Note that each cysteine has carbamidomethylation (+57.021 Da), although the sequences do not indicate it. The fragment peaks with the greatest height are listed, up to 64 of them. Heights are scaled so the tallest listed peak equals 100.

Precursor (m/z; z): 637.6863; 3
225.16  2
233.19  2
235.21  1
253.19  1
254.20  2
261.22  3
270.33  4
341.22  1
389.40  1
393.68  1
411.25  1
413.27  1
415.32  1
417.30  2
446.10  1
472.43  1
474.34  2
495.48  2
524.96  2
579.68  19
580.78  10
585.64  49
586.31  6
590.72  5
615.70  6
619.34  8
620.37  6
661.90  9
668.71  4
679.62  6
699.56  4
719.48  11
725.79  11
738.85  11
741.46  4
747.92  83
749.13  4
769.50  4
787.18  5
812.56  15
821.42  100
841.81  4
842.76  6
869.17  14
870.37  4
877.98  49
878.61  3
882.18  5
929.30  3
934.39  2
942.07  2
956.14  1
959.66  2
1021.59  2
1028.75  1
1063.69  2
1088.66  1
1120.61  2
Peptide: GVLFGTPTELEIEFSK(+8)K(+8) [almost certain, 99%]
Modifications: a heavy SILAC label on K16 and a heavy SILAC label on K17; Elemental formula: C76[13C]12H139N15[15N]4O27; Theoretical neutral mass: 1910.0372 Da; Explained intensity: 69%; Bond coverage: 4 of 16; Organism: Staphylococcus aureus; Neutral mass: 1910.037 Da
Fragment assignments: {"y12^2+": 719.48, "y13^2+": 747.92, "y14^2+": 821.42, "y15^2+": 877.98, "y15^3+": 585.64, "b3": 270.33, "b5": 474.34, "y13-H2O^2+": 738.85, "y14-H2O^2+": 812.56, "y15-H2O^2+": 869.17, "y15-H2O^3+": 579.68}

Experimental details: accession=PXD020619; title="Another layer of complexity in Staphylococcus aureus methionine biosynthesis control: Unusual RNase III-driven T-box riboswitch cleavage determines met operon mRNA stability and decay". The sample comes from Staphylococcus aureus subsp. aureus str. Newman. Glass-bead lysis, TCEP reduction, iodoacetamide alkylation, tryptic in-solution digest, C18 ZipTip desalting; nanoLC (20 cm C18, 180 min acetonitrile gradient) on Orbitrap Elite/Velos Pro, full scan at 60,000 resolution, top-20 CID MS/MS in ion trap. Sample conditions: strain: Newman; material: cells; medium: chemically defined medium without methionine; treatment: methionine addition after methionine deprivation; dose: 10 mM methionine. The protease here was trypsin. MS2 resolution: low (0.5 m/z tolerance).